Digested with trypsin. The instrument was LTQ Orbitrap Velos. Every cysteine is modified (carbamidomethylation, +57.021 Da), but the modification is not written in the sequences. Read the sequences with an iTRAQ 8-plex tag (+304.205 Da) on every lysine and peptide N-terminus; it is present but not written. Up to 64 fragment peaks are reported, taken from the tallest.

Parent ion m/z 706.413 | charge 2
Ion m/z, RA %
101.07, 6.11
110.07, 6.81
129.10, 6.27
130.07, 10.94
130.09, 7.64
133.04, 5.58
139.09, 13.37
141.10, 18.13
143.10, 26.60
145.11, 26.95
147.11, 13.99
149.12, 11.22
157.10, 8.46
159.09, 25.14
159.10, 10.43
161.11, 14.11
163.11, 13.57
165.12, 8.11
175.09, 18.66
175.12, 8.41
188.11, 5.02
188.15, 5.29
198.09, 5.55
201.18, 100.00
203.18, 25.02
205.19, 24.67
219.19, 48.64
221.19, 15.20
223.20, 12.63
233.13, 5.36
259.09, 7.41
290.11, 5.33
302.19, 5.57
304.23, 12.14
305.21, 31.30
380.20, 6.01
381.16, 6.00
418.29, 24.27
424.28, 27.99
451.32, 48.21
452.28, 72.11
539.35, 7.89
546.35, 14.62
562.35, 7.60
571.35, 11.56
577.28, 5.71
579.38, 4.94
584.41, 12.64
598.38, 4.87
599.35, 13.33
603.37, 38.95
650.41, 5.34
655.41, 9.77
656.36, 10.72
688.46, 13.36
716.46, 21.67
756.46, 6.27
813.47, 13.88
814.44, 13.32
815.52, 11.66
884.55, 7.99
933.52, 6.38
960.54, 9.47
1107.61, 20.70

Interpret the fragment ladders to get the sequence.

The precursor ion (m/z 706.413, charge 2+) has a neutral mass of 1410.811 Da.

We read the y series from the C-terminus, starting from water plus a proton (19.018):
y1 451.32: +432.30 = K(+304.21)
y2 598.38: +147.06 = F
y3 655.41: +57.03 = G
y4 756.46: +101.05 = T
y5 813.47: +57.01 = G
y6 960.54: +147.07 = F
Beyond the last y ion, up to the whole peptide (MH+): 451.28 = F with the terminal +304.21

In the b series, reading runs from the N-terminus and begins at a proton (1.007):
b1 452.28: +451.27 = F with the terminal +304.21
b2 599.35: +147.07 = F
b3 656.36: +57.01 = G
b5 814.44: +158.08 = a gap consistent with A + S, or G + T
From: last b ion; to: whole peptide (MH+ - H2O); difference: 579.37 = a gap consistent with F + K(+304.21)

Peptide match FFGTGFK; calc. mass 1410.812 Da.

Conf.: secure, 99%
Fragment ions:
  451.32 y1 +K
  598.38 y2 +F
  655.41 y3 +G
  756.46 y4 +T
  813.47 y5 +G
  960.54 y6 +F
  452.28 b1 +F
  599.35 b2 +F
  656.36 b3 +G
  814.44 b5 +TG
  424.28 a1
  571.35 a2
  305.21 tag ion